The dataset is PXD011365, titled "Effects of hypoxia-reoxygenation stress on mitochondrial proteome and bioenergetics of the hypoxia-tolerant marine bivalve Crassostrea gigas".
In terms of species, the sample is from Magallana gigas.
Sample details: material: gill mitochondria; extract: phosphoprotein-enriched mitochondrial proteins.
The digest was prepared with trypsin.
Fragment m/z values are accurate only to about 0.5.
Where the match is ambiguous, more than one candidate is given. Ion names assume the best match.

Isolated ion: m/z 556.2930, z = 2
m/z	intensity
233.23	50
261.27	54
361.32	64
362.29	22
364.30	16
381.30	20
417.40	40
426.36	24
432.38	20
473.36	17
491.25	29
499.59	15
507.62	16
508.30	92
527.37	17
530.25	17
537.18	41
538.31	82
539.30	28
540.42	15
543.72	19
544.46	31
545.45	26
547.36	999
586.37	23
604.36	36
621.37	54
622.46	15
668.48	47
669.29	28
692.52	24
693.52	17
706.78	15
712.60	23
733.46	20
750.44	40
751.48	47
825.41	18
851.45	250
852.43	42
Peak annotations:
233.23 → a2+
261.27 → b2+
361.32 → y3+
362.29 → b3+
426.36 → y7++
508.30 → y4+
547.36 → prec-H2O++
586.37 → b5-H2O+
621.37 → y5+
622.46 → y5+ iso1
750.44 → y6+
751.48 → b6+
851.45 → y7+
852.43 → y7+ iso1
Top candidate: LFTEIFGER
Estimated probability: 50%
Could also be: LFTELFGER, 50%
The sequence fits with Ile and with Leu.